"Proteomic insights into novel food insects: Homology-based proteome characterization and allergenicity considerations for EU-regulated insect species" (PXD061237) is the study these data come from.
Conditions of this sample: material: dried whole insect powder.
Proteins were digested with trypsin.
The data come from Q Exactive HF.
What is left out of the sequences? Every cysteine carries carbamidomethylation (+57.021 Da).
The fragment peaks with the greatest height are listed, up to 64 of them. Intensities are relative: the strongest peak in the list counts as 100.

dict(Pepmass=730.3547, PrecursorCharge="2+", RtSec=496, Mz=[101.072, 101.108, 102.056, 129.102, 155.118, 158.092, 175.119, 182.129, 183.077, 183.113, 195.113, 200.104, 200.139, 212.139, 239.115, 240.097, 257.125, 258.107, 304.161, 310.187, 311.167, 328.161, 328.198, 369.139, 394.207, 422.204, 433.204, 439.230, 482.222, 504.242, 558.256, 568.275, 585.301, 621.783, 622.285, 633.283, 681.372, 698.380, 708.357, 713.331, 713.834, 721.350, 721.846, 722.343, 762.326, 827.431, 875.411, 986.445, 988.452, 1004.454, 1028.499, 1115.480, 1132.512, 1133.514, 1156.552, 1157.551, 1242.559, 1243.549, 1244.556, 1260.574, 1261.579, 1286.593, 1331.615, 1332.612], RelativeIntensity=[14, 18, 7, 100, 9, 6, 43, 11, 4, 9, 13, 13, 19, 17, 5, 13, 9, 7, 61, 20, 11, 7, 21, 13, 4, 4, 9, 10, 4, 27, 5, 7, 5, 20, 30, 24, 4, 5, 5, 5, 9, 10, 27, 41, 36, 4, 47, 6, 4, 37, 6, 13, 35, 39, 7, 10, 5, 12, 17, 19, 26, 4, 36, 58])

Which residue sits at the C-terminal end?
R = arginine.

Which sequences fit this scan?
KAQQELEEAEER
Reliability: 99%

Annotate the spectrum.
101.072 [Q immonium] | 101.108 [a1] | 102.056 [E immonium] | 158.092 [y1-NH3] | 175.119 [y1] | 182.129 [b2-H2O] | 183.113 [b2-NH3] | 200.104 [internal-AQ] | 200.139 [b2] | 240.097 [internal-QE-H2O] | 257.125 [internal-QQ] | 258.107 [internal-QE] | 304.161 [y2] | 310.187 [b3-H2O] | 311.167 [b3-NH3] | 328.161 [internal-AQQ] | 328.198 [b3] | 433.204 [y3] | 439.230 [b4-NH3] | 504.242 [y4] | 568.275 [b5-NH3] | 585.301 [b5] | 621.783 [y10-H2O^2] | 622.285 [y10-H2O^2 M+1] | 633.283 [y5] | 698.380 [b6] | 721.350 [p-H2O^2] | 721.846 [p-NH3^2] | 722.343 [p-NH3^2 M+1] | 762.326 [y6] | 827.431 [b7] | 875.411 [y7] | 986.445 [y8-H2O] | 1004.454 [y8] | 1115.480 [y9-NH3] | 1132.512 [y9] | 1133.514 [y9 M+1] | 1156.552 [b10] | 1157.551 [b10 M+1] | 1242.559 [y10-H2O] | 1243.549 [y10-NH3] | 1244.556 [y10-NH3 M+1] | 1260.574 [y10] | 1261.579 [y10 M+1] | 1331.615 [y11] | 1332.612 [y11 M+1]

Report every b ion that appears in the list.
b2, b3, b5, b6, b7 and b10.